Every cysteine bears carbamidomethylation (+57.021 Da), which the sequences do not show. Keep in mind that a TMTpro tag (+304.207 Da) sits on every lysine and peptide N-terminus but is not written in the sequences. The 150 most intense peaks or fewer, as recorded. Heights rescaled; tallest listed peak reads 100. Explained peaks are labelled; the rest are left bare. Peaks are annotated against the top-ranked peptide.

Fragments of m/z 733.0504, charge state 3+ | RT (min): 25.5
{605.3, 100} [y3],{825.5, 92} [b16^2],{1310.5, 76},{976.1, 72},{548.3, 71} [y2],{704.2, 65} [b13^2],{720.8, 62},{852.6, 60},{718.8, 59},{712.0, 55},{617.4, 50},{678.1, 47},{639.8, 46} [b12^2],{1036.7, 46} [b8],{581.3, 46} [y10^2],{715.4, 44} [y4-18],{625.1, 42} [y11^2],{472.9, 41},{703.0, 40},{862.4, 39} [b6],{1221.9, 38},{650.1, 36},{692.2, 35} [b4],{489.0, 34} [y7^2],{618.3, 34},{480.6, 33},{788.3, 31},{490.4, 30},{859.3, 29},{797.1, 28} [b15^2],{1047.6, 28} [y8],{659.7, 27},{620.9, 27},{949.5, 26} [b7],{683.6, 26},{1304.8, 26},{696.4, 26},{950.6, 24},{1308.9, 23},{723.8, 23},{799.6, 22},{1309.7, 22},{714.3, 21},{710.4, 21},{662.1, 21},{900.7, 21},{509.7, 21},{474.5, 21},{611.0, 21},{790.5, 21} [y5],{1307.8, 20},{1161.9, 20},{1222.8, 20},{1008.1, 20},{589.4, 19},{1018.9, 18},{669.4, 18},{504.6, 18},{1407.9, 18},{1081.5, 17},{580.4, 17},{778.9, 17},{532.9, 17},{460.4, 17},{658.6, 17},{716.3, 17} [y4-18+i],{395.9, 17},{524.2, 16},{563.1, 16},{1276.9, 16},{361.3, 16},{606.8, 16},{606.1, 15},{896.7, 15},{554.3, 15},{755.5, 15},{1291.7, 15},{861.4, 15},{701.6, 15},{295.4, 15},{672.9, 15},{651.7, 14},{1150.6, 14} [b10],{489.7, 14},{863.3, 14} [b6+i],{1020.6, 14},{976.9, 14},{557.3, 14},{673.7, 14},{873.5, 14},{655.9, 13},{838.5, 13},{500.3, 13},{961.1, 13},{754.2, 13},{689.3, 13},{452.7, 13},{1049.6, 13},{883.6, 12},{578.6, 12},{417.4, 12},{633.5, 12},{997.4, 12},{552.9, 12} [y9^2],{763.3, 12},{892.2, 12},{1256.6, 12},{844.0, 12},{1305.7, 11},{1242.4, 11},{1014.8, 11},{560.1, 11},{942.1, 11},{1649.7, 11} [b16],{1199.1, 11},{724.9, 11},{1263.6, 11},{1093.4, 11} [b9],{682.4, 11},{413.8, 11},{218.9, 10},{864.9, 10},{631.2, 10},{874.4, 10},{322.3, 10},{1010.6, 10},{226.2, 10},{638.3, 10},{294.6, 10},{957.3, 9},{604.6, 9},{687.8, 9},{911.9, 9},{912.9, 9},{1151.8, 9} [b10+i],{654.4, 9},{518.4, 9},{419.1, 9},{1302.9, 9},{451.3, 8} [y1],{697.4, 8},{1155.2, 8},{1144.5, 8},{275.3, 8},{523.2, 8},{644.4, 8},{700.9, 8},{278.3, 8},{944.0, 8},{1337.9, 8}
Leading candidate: SQGS(fo)GLSSGGAGEGQGPK [0.70] / SQGSGLS(fo)SGGAGEGQGPK [0.10] / other [0.20]
The fragments leave the site open.
Neutral mass: 2196.129 Da

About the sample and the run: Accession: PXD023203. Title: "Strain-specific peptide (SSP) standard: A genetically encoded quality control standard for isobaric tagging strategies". The sample derives from Mus musculus. Experimental condition: material: liver; mixed channels: liver from 8 mouse strains (129S1/SvImJ, A/J, C57BL/6J, CAST/EiJ, NOD/ShiLtJ, NZO/HlLtJ, PWK/PhJ, WSB/EiJ). Enzymatic digestion was performed using trypsin. Fragment spectra were generated by CID and measured on Orbitrap Eclipse. MS2 resolution: low (0.5 m/z tolerance).